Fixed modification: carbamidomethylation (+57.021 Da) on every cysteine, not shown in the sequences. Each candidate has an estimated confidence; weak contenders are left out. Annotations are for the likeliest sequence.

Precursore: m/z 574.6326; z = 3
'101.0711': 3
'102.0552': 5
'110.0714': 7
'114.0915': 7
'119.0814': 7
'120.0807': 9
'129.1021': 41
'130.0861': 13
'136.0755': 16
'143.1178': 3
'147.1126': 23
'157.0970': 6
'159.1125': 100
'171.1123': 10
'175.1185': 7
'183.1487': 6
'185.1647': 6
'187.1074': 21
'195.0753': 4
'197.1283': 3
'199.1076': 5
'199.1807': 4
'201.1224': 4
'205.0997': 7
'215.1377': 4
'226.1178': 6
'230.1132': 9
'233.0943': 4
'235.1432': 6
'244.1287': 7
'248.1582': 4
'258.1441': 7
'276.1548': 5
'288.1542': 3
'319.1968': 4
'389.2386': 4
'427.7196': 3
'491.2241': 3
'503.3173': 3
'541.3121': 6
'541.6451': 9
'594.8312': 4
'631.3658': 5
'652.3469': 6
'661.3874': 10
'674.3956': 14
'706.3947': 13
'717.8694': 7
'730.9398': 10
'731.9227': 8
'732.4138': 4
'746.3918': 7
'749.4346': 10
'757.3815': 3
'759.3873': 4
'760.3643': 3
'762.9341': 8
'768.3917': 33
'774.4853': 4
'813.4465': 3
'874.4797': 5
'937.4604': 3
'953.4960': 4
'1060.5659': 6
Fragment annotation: 102.0552: imm. E, 129.1021: y_1-H2O, 130.0861: y_1-NH3, 147.1126: y_1, 159.1125: a_2, 187.1074: b_2, 201.1224: internal VT, 205.0997: internal TM-CO, 233.0943: internal TM, 244.1287: internal DK, 258.1441: y_2-H2O, 276.1548: y_2, 288.1542: b_3, 389.2386: y_3, 594.8312: y_9^2, 631.3658: y_5, 652.3469: y_10^2, 717.8694: y_11^2, 746.3918: y_6, 759.3873: y_12-H2O^2, 768.3917: y_12^2, 874.4797: y_7, 1060.5659: y_8
Likeliest peptide: SVTMDKWKDIELEK (near certain, 99%)
Modified residues: none; Elemental formula: C76H124N18O25S; Calculated mass: 1720.8706 Da; Cleavages seen: 11 of 13; Protein match: ADP-ribosylation factor GTPase-activating protein 1 (ARFGAP1, Q8N6T3); Species: Homo sapiens; Precursor neutral mass: 1720.876 Da

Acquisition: Species sampled: Homo sapiens. Targeted quantitative mass spectrometry of ERK phospho-forms (unphosphorylated, mono- and doubly phosphorylated peptides) on a Q Exactive. Enzymatic digestion was performed using trypsin. Tandem mass spectra were obtained by HCD.